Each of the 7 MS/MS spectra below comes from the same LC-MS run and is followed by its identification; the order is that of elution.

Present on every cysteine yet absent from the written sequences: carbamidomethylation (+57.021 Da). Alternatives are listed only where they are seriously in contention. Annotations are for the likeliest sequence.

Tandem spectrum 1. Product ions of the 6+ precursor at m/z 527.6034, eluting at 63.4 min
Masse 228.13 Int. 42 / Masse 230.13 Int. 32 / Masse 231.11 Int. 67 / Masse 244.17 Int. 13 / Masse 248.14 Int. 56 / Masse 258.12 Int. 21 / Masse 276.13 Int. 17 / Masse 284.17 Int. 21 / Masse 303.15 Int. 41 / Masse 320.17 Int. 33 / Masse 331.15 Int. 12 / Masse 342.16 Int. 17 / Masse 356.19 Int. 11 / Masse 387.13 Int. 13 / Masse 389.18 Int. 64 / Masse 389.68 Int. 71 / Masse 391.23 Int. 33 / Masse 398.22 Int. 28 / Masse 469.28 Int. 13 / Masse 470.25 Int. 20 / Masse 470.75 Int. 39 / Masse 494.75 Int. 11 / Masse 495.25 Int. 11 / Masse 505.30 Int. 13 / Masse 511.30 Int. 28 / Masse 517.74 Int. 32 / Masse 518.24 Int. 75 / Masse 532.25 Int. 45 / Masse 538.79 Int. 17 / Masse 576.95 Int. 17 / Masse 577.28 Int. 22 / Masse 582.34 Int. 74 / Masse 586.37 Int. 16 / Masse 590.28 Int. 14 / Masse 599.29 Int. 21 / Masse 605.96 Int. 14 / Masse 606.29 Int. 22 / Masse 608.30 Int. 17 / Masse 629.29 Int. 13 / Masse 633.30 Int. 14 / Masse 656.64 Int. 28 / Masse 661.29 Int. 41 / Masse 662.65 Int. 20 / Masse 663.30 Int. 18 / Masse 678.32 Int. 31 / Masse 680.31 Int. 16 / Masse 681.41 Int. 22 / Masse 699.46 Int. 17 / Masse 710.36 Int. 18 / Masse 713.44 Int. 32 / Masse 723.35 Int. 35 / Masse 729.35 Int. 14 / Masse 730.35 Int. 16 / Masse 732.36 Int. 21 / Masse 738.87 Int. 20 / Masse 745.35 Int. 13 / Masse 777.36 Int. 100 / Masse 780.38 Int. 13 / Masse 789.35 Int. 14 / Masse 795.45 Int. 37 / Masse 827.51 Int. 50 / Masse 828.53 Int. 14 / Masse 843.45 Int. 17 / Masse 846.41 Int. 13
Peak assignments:
ion	m/z
y2	284.17
y3	398.22
y4	511.30
y5	582.34
y6	681.41
y7	795.45
b2	320.17
b4	532.25
b5	661.29
b5 2+	331.15
b6	789.35
b12 2+	738.87
b14 3+	576.95
b15 3+	605.96
b2-NH3	303.15
b12-NH3 2+	730.35
a5	633.30
b14 3+ iso1	577.28
b15 3+ iso1	606.29
Sequences that fit:
- YRPDEQPSLRPHHDSSTFTLNVALNHK selected as M+1, 98%
Calculated mass: 3158.5646 Da
Order not shown by the fragments: Y1-R2, P3-D4, P7-H12, H13-D14, S16-L20, H26-K27

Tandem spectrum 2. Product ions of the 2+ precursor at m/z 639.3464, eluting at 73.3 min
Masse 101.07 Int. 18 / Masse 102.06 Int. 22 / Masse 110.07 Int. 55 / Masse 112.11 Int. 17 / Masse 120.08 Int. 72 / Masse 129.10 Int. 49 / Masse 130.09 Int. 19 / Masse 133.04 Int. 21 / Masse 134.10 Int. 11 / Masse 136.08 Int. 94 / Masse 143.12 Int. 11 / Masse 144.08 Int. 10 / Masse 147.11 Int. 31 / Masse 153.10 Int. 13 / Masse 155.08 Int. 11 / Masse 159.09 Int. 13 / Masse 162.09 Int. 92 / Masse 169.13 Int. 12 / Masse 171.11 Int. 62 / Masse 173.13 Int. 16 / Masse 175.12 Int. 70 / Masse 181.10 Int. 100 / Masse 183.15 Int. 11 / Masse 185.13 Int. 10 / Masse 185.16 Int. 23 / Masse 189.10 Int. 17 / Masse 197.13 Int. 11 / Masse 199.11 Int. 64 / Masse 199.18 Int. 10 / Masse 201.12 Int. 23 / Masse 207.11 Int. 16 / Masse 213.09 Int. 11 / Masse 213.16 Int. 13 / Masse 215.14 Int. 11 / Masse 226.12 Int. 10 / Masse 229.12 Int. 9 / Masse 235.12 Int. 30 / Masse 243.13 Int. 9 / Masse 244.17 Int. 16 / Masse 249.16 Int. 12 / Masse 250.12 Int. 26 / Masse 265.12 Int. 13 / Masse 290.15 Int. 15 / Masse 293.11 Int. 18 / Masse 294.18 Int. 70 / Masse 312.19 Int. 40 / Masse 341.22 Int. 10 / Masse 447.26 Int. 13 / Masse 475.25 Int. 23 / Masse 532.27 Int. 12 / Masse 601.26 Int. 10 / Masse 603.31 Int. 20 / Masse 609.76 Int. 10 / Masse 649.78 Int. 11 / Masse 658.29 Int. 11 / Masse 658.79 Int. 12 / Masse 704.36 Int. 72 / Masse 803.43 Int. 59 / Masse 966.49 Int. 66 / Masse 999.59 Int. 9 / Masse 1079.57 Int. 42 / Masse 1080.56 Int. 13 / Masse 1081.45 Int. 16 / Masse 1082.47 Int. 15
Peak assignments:
ion	m/z
y1	175.12
y2	290.15
y4	532.27
y5	603.31
y6	704.36
y7	803.43
y8	966.49
y9	1079.57
b2	199.11
b3	312.19
b4	475.25
b2-H2O	181.10
b3-H2O	294.18
a2	171.11
a4	447.26
int VT-CO	173.13
int AI	185.13
int TL-H2O	197.13
int VT	201.12
int TL	215.14
int IE	243.13
immonium E	102.06
immonium Y	136.08
Sequences that fit:
- [+26.0157]-ATLYVTAIEDR, 85%
Calculated mass: 1276.6663 Da
Order not shown by the fragments: A1-T2, I8-E9

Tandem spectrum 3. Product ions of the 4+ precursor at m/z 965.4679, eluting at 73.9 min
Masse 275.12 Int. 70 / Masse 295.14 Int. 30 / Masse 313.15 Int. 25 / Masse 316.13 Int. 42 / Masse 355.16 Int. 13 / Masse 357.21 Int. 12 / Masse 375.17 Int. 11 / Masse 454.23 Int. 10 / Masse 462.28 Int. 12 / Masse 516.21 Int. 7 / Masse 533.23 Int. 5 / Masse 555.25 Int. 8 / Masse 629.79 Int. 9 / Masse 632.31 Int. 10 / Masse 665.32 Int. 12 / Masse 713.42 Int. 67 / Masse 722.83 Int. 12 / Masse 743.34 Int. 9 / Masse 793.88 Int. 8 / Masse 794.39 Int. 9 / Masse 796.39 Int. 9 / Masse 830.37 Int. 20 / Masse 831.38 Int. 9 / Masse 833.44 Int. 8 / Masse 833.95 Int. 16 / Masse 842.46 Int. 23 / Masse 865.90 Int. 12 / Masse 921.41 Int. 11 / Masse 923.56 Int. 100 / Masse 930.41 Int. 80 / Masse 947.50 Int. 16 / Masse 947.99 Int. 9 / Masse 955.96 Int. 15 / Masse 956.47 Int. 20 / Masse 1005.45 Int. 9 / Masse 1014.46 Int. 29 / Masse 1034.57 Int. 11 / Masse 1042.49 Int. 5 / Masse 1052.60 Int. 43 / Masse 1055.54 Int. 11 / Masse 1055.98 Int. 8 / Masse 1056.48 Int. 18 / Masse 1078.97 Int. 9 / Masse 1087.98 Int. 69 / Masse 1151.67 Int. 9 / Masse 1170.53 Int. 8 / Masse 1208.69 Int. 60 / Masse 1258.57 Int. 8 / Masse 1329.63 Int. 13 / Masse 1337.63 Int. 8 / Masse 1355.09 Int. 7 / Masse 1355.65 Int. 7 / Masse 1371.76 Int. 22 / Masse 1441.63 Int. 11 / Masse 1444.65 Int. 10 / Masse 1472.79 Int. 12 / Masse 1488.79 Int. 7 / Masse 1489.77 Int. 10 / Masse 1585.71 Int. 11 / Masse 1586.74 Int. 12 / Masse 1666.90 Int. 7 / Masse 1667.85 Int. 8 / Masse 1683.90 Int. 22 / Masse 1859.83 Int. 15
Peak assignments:
ion	m/z
y6	713.42
y6 2+	357.21
y8	923.56
y8 2+	462.28
y9	1052.60
y10	1151.67
y11	1208.69
y12	1371.76
y13	1472.79
y15	1683.90
y15 2+	842.46
b2	275.12
b11	1258.57
b11 2+	629.79
b12	1329.63
b12 2+	665.32
b13	1444.65
b13 2+	722.83
b16 2+	830.37
b17 2+	865.90
b18	1859.83
b18 2+	930.41
b20 2+	1014.46
b21 2+	1087.98
y15-H2O 2+	833.44
y15-NH3 2+	833.95
y19-H2O 2+	1055.54
b18-H2O 2+	921.41
b20-H2O 2+	1005.45
b21-H2O 2+	1078.97
int PNT-H2O	295.14
int PNT	313.15
int PAM[+15.9949]	316.13
int PQE	355.16
int PQEV	454.23
int PNTYGV	632.31
Sequences that fit:
- HHPSNKEEEGLAN[+0.9840]GSAAEPAM[+15.9949]PNTYGVEPLPQEVLK selected as M+1, 90%
Calculated mass: 3856.8214 Da
Order not shown by the fragments: P3-L11, G14-A16, P19-A20, P22-N23, P29-L30, P31-K36

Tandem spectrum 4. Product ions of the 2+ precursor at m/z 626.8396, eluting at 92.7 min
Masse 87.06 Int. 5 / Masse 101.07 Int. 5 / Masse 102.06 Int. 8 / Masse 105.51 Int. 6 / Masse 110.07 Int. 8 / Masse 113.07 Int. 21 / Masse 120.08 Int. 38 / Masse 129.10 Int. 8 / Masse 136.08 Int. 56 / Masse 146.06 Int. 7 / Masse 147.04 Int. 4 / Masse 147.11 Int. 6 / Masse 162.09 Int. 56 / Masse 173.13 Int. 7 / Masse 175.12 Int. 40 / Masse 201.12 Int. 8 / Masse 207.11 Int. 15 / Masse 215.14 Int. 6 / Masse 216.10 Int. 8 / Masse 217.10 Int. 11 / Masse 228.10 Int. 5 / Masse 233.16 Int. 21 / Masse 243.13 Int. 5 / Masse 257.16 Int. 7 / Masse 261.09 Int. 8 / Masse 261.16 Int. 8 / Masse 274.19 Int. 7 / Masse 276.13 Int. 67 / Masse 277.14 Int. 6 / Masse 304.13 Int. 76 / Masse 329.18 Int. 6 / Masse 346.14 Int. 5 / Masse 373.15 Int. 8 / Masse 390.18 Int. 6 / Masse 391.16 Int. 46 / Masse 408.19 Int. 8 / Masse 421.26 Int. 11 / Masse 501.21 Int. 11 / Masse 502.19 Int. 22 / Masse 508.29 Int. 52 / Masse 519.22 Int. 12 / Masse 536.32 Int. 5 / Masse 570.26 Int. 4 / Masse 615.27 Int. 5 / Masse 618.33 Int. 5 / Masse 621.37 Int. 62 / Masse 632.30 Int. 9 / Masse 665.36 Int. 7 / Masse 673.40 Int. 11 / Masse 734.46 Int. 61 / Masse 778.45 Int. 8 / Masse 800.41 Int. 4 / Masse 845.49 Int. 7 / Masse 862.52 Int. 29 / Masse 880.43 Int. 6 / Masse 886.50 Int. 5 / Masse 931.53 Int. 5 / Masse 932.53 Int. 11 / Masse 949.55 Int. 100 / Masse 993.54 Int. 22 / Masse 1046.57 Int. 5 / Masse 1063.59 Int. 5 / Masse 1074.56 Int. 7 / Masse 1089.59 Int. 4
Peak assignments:
ion	m/z
y1	175.12
y2	274.19
y3	421.26
y4	508.29
y5	621.37
y6	734.46
y7	862.52
y8	949.55
y9	1063.59
b2	304.13
b3	391.16
b4	519.22
b5	632.30
y2-NH3	257.16
y7-NH3	845.49
y8-NH3	932.53
y9-NH3	1046.57
b3-H2O	373.15
b4-H2O	501.21
b4-NH3	502.19
b5-NH3	615.27
a1	162.09
a2	276.13
int LS-CO	173.13
int LS	201.12
int SQ	216.10
int SQL	329.18
immonium N	87.06
immonium Q	101.07
immonium F	120.08
immonium Y	136.08
Sequences that fit:
- [+26.0157]-YNSQLLSFVR, 85%
Calculated mass: 1251.6612 Da
Order not shown by the fragments: none

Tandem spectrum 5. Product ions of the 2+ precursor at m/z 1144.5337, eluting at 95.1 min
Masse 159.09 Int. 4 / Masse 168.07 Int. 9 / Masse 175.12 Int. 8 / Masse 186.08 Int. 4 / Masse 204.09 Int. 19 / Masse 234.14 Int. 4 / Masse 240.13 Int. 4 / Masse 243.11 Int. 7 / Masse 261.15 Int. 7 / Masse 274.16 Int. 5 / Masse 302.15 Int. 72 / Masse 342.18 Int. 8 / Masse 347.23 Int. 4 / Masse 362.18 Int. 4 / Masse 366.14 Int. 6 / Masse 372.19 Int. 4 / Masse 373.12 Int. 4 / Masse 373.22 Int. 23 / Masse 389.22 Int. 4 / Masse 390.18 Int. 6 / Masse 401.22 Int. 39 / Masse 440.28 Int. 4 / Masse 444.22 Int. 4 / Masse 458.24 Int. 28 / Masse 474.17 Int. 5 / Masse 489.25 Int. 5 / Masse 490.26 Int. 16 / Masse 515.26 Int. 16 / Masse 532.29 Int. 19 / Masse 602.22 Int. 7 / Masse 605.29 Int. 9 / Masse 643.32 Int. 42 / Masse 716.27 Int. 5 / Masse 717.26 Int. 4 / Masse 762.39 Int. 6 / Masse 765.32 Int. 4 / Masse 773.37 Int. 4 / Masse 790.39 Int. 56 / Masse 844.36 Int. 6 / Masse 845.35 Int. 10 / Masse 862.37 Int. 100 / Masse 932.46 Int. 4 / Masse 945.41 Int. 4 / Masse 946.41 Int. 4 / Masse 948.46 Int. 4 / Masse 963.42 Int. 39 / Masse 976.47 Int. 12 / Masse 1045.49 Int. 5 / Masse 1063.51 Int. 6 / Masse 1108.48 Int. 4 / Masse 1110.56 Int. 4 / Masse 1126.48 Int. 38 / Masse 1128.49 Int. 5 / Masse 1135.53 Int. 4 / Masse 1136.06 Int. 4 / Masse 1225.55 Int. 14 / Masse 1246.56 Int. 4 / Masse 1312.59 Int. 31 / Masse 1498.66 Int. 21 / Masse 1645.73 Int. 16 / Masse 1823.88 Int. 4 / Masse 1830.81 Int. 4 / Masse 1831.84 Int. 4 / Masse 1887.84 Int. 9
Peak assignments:
ion	m/z
y2	261.15
y3	389.22
y4	490.26
y5	605.29
y6	765.32
y7	862.37
y8	963.42
y9	1126.48
y10	1225.55
y11	1312.59
y12	1498.66
y13	1645.73
y15	1830.81
y16	1887.84
b3	302.15
b4	401.22
b5	458.24
b6	515.26
b7	643.32
b8	790.39
b9	976.47
b10	1063.51
y3-NH3	372.19
y7-H2O	844.36
y7-NH3	845.35
y8-H2O	945.41
y9-H2O	1108.48
b8-NH3	773.37
b10-H2O	1045.49
a3	274.16
a4	373.22
int QN	243.11
int VGGQ	342.18
int PCD	373.12
int GGQF	390.18
int TPCD	474.17
int PCDTQN	716.27
immonium W	159.09
y8-H2O iso1	946.41
Sequences that fit:
- [+26.0157]-AGFVGGQFWSVYTPCDTQNK, 90%
Calculated mass: 2287.0368 Da
Order not shown by the fragments: A1-F3, N19-K20

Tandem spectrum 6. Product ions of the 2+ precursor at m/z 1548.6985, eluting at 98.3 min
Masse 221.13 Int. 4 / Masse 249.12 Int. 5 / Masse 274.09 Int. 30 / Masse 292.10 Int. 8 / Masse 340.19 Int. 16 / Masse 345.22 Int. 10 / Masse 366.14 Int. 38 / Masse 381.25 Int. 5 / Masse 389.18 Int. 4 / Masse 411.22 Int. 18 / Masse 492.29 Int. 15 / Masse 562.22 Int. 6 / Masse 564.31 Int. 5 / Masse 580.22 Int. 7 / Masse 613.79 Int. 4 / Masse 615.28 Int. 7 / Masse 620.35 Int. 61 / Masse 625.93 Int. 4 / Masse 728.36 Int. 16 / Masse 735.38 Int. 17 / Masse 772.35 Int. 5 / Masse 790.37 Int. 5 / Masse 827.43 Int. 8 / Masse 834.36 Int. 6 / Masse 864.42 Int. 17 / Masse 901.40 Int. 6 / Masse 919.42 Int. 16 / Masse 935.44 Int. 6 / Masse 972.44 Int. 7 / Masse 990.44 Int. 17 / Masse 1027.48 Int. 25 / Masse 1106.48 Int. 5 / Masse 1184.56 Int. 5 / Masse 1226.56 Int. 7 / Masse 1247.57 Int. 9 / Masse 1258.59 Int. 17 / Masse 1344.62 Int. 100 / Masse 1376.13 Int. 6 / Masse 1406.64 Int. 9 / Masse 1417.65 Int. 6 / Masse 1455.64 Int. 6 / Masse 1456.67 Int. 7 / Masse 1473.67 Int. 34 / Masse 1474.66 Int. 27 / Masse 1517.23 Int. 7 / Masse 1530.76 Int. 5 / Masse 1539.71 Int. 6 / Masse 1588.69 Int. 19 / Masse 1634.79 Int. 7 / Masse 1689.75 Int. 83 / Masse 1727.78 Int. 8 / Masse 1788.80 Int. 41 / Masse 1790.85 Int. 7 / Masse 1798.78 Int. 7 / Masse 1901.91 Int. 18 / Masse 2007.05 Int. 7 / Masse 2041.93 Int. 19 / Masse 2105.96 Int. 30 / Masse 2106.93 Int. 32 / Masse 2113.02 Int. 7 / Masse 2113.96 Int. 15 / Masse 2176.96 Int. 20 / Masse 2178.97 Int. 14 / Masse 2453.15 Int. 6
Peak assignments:
ion	m/z
y3	345.22
y4	492.29
y6	620.35
y7	735.38
y8	864.42
y9	1027.48
y11	1247.57
y12	1344.62
y13	1473.67
y14	1588.69
y15	1689.75
y16	1788.80
y17	1901.91
y19	2105.96
y20	2176.96
y23 2+	1258.59
b2	249.12
b5	580.22
b7	790.37
b8	919.42
b9	990.44
b13	1406.64
y13-H2O	1455.64
b5-H2O	562.22
b7-H2O	772.35
b8-H2O	901.40
b9-H2O	972.44
a2	221.13
int EPL	340.19
int AGM[+15.9949]I	389.18
int PLEA	411.22
int PLEAGM[+15.9949]	615.28
Sequences that fit:
- TFSDEPLEAGM[+15.9949]IVTDEPGYYEDGAFGIR selected as M+1, 99%
Calculated mass: 3094.3754 Da
Order not shown by the fragments: T1-F2, S3-E5, P6-L7, G10-M11, G18-Y19, G23-A24, G26-R28

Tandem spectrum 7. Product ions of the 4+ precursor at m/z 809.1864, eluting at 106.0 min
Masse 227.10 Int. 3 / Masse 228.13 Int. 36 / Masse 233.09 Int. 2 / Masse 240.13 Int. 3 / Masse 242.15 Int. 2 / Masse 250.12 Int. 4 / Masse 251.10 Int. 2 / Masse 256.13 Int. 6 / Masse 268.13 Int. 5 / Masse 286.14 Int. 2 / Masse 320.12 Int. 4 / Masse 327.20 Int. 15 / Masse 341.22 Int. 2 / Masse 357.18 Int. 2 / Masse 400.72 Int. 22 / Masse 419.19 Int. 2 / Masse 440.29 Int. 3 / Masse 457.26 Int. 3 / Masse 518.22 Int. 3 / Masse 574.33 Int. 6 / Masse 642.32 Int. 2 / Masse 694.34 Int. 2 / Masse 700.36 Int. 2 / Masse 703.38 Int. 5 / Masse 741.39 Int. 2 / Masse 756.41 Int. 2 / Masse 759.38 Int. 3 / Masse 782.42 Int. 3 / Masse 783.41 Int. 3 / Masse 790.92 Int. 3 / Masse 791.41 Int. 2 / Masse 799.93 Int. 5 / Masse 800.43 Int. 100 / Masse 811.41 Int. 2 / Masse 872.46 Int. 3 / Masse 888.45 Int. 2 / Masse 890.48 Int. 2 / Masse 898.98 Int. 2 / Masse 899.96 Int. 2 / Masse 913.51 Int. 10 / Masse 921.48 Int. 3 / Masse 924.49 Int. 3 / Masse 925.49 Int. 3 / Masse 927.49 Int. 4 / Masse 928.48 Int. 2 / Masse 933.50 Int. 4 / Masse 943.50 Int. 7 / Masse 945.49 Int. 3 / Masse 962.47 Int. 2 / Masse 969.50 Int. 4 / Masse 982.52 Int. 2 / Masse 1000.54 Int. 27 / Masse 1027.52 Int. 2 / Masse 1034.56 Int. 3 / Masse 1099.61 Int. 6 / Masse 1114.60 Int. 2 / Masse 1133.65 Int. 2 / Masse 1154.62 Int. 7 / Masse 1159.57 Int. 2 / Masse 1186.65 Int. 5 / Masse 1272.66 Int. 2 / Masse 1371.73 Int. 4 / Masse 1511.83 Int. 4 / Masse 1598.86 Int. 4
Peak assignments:
ion	m/z
y5	574.33
y6	703.38
y7	800.43
y7 2+	400.72
y8	913.51
y8 2+	457.26
y9	1000.54
y10	1099.61
y11	1186.65
y26 3+	969.50
b2	228.13
b3	327.20
b4	440.29
b10	1154.62
b13	1511.83
b14	1598.86
b14 2+	799.93
b16 2+	898.98
y7-H2O	782.42
b14-H2O 2+	790.92
b17-H2O 2+	933.50
int PE	227.10
int SY-H2O	233.09
int SY	251.10
int SPT-H2O	268.13
int SPT	286.14
int QVL	341.22
Sequences that fit:
- VQVLDTNDLRPLFSPTSYSVSLPENTAIR selected as M+1, 99%
Calculated mass: 3231.6776 Da
Order not shown by the fragments: V1-Q2, D5-R10, P11-F13, P15-T16, S17-Y18, N25-R29

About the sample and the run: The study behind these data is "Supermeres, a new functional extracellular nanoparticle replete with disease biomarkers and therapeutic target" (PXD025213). The sample under study is from Homo sapiens. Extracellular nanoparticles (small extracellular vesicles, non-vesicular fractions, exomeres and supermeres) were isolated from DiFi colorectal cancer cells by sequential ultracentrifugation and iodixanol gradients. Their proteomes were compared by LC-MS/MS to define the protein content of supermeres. Digest: trypsin. The peptide ions were fragmented by HCD; the mass spectrometer was Q Exactive Plus.